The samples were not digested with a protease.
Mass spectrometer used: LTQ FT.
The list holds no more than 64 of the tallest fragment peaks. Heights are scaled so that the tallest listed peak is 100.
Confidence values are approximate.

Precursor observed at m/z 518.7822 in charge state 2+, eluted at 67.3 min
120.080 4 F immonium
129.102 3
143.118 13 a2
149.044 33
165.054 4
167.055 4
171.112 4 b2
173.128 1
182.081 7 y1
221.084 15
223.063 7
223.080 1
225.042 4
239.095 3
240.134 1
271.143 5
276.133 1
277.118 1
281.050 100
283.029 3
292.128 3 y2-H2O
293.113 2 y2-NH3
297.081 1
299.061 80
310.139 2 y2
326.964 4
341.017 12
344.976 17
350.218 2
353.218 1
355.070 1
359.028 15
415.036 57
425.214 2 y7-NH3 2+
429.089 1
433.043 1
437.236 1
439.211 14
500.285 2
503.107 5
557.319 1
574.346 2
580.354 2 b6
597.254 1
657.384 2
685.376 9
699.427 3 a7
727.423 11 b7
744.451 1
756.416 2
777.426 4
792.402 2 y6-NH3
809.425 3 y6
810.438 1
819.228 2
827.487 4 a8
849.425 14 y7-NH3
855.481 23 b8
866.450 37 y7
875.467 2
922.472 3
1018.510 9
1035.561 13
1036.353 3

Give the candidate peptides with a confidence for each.
AVGPRVFQY (99%)

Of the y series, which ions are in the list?
y1, y2, y6 and y7.

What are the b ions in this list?
b2, b6, b7 and b8.

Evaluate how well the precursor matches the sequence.
Calculated m/z 518.7824 implies an error of -0.3 ppm.

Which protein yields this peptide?
Chitobiosyldiphosphodolichol beta-mannosyltransferase (ALG1, Q9BT22), residues 95 to 103.